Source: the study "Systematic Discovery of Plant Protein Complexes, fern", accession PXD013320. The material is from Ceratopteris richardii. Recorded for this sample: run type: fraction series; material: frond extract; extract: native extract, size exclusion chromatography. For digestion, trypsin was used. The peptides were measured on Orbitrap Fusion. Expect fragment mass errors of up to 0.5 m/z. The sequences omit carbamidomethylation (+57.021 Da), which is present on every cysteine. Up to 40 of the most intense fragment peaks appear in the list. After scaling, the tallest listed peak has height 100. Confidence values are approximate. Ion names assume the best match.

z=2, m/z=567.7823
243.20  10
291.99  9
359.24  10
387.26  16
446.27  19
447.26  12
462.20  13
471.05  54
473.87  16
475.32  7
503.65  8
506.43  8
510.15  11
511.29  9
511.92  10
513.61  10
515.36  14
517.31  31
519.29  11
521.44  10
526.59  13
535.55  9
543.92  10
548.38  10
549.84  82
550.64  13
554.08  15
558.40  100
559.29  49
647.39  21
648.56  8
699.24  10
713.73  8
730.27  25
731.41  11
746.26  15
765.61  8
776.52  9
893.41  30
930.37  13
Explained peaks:
y3: 359.24
y4: 446.27
y5: 517.31
y7: 730.27
b3: 291.99
b5: 519.29
b8: 776.52
b4-H2O: 387.26
precursor-H2O++: 558.40
y7 M+1: 731.41
Interpretation: GM[Oxidation]SINVASSPR (near certain, 99%)
Modified residues: oxidation on M2 | Theoretical neutral mass: 1133.5499 Da | Bond coverage: 6 of 10 | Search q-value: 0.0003 | Source protein: Uncharacterized protein (KP509_34G001900, A0A8T2QI90) | Protein positions: 380-390 | Organism: Ceratopteris richardii | Order not fixed by the main ion series: G1-S3, S9-R11